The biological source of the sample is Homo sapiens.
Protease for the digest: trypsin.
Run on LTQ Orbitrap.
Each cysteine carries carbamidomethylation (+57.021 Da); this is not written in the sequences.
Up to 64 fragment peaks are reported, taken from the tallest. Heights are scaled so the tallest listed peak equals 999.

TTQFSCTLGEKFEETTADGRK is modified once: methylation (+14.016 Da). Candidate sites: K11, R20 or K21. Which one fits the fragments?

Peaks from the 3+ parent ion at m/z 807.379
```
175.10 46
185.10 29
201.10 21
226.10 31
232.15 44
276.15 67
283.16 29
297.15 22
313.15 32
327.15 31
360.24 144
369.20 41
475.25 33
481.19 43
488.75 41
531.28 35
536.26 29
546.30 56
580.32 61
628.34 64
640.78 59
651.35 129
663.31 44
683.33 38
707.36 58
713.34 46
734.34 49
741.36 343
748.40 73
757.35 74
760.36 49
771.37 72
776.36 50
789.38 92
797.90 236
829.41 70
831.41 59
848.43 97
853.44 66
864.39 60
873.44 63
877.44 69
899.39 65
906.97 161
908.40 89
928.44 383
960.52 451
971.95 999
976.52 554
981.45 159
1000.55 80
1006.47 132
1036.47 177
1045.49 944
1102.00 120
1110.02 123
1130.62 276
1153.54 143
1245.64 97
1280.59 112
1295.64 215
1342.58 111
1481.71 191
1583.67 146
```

Judged by y3 at 360.24, y9 at 1006.47 and y10 at 1153.54, the fit is to K11 and not to R20. It is K11, and not K21, that fits y3 at 360.24, y9 at 1006.47 and y10 at 1153.54. The position is K11, as in TTQFSCTLGEK[Methyl]FEETTADGRK.

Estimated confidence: strong, 90%
Assigned peaks: 313.15 b3-H2O, 360.24 y3, 475.25 y4, 546.30 y5, 741.36 y13++, 748.40 y7, 789.38 y14-NH3++, 797.90 y14++, 848.43 y15++, 877.44 y8, 928.44 y16++, 971.95 y17++, 1006.47 y9, 1036.47 y18-H2O++, 1045.49 y18++, 1153.54 y10, 1295.64 y11, 1481.71 y13